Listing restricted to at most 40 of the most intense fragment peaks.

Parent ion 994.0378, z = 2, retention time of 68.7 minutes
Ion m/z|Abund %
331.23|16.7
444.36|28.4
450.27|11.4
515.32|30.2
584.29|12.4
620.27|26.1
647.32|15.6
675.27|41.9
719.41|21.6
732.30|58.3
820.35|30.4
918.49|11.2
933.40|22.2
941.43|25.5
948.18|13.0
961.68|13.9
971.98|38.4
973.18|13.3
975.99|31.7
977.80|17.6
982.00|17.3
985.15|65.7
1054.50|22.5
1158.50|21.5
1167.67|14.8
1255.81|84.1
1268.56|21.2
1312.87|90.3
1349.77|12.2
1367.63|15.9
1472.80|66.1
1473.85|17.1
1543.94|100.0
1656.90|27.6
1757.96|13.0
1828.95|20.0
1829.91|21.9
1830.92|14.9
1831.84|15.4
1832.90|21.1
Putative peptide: [+229.1629]-TIAC[+57.0215]GPPQLTVGLMGSR
Certainty: confident
Monoisotopic mass: 1986.0593 Da
Error: +0.9 ppm
Backbone bonds with an ion: 11 of 16
Residues whose order the peaks leave open: P7-Q8, G12-L13, M14-R17
Identified fragments:
1543.94: y15
1312.87: y13
1255.81: y12
1472.80: y14
985.15: p-H2O++
732.30: b5
675.27: b4
820.35: y8
515.32: b3
444.36: b2
1656.90: y16
620.27: y6
1054.50: b8
933.40: y9
719.41: y7
1158.50: y11
1268.56: b10
1473.85: y14 M+1
331.23: b1
1367.63: b11
647.32: a4
1167.67: b9
1349.77: b11-H2O
450.27: y4

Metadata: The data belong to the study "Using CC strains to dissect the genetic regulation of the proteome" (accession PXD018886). Species: Mus musculus. Conditions of this sample: material: liver; strain: Collaborative Cross inbred strains (mixed); mixed: 10 Collaborative Cross mice of both sexes plus pooled reference channel. Cleaved with trypsin. Setup: Orbitrap Fusion Lumos, CID. The fragment scans are low resolution (about ±0.5 m/z).